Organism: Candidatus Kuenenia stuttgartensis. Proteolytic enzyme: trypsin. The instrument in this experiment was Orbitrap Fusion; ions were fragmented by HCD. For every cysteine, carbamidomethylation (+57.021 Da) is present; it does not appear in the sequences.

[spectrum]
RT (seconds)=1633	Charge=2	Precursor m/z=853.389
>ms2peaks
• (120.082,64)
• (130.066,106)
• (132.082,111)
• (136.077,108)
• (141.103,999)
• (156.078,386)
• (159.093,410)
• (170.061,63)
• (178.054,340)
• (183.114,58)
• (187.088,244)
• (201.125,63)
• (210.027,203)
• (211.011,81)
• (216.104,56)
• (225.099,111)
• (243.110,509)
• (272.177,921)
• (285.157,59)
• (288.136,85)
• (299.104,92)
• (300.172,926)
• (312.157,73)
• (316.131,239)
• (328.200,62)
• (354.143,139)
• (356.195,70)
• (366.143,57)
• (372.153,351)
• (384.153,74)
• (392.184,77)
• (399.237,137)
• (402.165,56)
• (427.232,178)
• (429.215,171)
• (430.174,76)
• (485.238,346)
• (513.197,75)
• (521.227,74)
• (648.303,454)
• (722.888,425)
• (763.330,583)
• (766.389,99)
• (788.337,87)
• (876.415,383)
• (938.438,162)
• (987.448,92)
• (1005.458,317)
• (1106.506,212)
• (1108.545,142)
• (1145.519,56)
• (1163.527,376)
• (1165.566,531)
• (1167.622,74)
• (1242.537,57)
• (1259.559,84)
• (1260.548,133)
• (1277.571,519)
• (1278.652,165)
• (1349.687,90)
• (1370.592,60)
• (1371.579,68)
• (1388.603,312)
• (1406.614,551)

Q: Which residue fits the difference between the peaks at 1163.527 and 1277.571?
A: gap=114.044; residue=asparagine (N); residue mass=114.043

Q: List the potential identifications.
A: IWENGTEIDYLESH, high, 99%

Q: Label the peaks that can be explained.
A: 300.172 b2, 272.177 a2, 763.330 y6, 1406.614 y12, 1277.571 y11, 243.110 y2, 648.303 y5, 159.093 immonium W, 156.078 y1, 876.415 y7, 1163.527 y10, 372.153 y3, 485.238 y4, 1005.458 y8, 1388.603 y12-H2O, 316.131 WE internal, 1106.506 y9, 429.215 b3, 354.143 y3-H2O, 1260.548 y11-NH3, 225.099 y2-H2O, 136.077 immonium Y, 987.448 y8-H2O, 788.337 y13-NH3(2+), 288.136 WE-CO internal, 1259.559 y11-H2O, 392.184 IDY internal, 430.174 WEN internal, 521.227 EIDY internal, 402.165 ENGT internal, 1145.519 y10-H2O

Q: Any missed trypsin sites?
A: No, none.